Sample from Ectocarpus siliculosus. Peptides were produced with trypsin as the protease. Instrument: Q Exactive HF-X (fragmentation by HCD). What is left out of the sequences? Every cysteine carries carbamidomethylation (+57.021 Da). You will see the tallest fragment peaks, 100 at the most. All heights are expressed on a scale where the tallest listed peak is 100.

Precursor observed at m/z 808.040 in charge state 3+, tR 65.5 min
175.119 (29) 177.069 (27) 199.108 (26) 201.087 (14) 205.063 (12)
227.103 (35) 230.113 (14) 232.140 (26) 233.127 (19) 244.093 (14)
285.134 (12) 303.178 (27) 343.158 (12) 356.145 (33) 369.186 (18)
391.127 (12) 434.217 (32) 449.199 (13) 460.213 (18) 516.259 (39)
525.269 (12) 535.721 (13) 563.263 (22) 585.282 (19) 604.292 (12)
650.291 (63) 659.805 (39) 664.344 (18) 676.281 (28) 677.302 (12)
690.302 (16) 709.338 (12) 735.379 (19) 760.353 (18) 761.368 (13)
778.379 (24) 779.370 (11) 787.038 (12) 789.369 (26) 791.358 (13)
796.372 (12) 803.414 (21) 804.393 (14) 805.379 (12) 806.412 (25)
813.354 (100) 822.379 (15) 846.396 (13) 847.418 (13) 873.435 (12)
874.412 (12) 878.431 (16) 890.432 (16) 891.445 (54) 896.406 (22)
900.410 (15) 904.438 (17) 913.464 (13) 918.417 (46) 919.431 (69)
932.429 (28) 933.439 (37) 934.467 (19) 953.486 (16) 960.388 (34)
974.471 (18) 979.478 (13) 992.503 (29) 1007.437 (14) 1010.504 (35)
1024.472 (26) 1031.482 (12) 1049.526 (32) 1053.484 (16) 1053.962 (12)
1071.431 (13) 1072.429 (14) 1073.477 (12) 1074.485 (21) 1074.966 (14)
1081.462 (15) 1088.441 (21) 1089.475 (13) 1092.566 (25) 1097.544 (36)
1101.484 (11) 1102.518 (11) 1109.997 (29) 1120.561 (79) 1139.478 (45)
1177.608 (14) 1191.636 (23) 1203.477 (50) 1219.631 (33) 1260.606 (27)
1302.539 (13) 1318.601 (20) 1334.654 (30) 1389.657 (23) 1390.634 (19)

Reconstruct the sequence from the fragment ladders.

With m/z 808.040 and charge 3+, the precursor has a neutral mass of 2421.098 Da.

The y ions, taken from the C-terminus, build up from water plus a proton (19.018):
y1 175.119: +156.101 = R
y2 232.140: +57.021 = G
y3 303.178: +71.038 = A
y4 434.217: +131.039 = M
y5 563.263: +129.046 = E
y6 650.291: +87.028 = S
y7 813.354: +163.063 = Y
y8 960.388: +147.034 = M(+15.99)
y9 1088.441: +128.053 = Q
y10 1203.477: +115.036 = D
y11 1302.539: +99.062 = V
Difference between MH+ and the last y ion: 1119.57 = a gap that this step does not resolve

b series read N-terminus first; origin at a proton (1.007):
b? 778.379: +777.372 = a gap that this step does not resolve
b? 992.503: +214.124 = possibly L/I + T (order not shown)
b? 1049.526: +57.023 = G
b? 1120.561: +71.035 = A
b? 1219.631: +99.070 = V
b? 1334.654: +115.023 = D

Result: [777.372 Da][214.124 Da]GAVDQM[+15.9949]YSEMAGR, incomplete where a mass is shown.

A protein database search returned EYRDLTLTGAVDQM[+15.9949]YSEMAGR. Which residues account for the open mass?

Gap 777.372 -> EYRDLT (777.366)
Gap 214.124 -> LT (214.132)
Total: 2421.094 Da calculated, 2421.098 Da from the precursor.

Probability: 99%
Matched peaks:
y7: 813.354
b10: 1120.561
y6: 650.291
y10: 1203.477
y10-CH4SO: 1139.478
b9-H2O^2: 516.259
y8: 960.388
b11: 1219.631
b9: 1049.526
y4: 434.217
b12: 1334.654
y1: 175.119
b8: 992.503
y3: 303.178
y2: 232.140
a10: 1092.566
b6: 778.379
a11: 1191.636
y5: 563.263
y9: 1088.441
y9-NH3 M+1: 1072.429
int. TGA: 230.113
y11: 1302.539
y9-NH3: 1071.431
y9-H2O^2: 535.721
b14^2: 805.379
int. VDQ: 343.158
b14-H2O^2: 796.372
int. DQM[+15.9949]: 391.127
b9^2: 525.269